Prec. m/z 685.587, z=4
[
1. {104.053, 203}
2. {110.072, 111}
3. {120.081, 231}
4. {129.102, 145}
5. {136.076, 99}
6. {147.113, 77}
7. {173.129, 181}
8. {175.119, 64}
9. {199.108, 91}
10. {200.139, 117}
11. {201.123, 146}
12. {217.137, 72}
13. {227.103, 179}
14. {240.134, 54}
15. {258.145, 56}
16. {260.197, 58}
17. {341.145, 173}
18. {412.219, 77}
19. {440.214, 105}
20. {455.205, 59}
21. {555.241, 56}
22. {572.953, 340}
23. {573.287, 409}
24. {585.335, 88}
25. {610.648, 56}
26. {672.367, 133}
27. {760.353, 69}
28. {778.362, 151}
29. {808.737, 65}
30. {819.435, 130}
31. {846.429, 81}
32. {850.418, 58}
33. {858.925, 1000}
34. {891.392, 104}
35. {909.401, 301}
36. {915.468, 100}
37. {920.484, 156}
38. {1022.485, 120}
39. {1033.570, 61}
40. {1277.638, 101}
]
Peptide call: EKYDELMLPENVDELTFSSTHLK with an M+1 precursor, probability 90%
Modifications: none
Molecular formula: C121H188N28O42S
Matched intensity: 86%
Backbone bonds with an ion: 12 of 22
Residues the ladder does not order: E1-K2, Y3-L6, P9-V12, D13-E14, S19-H21
Explained peaks:
* 104.053 = immonium M
* 110.072 = immonium H
* 120.081 = immonium F
* 129.102 = y1-H2O
* 136.076 = immonium Y
* 147.113 = y1
* 199.108 = internal-PE-CO
* 227.103 = internal-PE
* 240.134 = b2-H2O
* 258.145 = b2
* 260.197 = y2
* 341.145 = internal-PEN
* 440.214 = internal-PENV
* 455.205 = b7 2+
* 555.241 = internal-PENVD
* 572.953 = y15 3+
* 573.287 = y15 3+ M+1
* 585.335 = y5
* 610.648 = y16 3+
* 672.367 = y6
* 760.353 = b6-H2O
* 778.362 = b6
* 819.435 = y7
* 850.418 = y15-NH3 2+
* 858.925 = y15 2+
* 891.392 = b7-H2O
* 909.401 = b7
* 915.468 = y16 2+
* 920.484 = y8
* 1022.485 = b8
* 1033.570 = y9
* 1277.638 = y11

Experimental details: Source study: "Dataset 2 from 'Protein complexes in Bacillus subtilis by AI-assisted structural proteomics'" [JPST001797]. Taxon: Bacillus subtilis subsp. subtilis str. 168. Whole-cell crosslinking mass spectrometry maps protein-protein interactions in Bacillus subtilis. Cells were crosslinked in suspension with the cleavable crosslinker DSSO, lysed, and this dataset covers the cell debris (insoluble) proteome, digested, enriched and fractionated by strong cation exchange and peptide size exclusion chromatography. Interactions were used to validate AlphaFold-Multimer structural models. The protease here was trypsin. Source instrument: Q Exactive HF.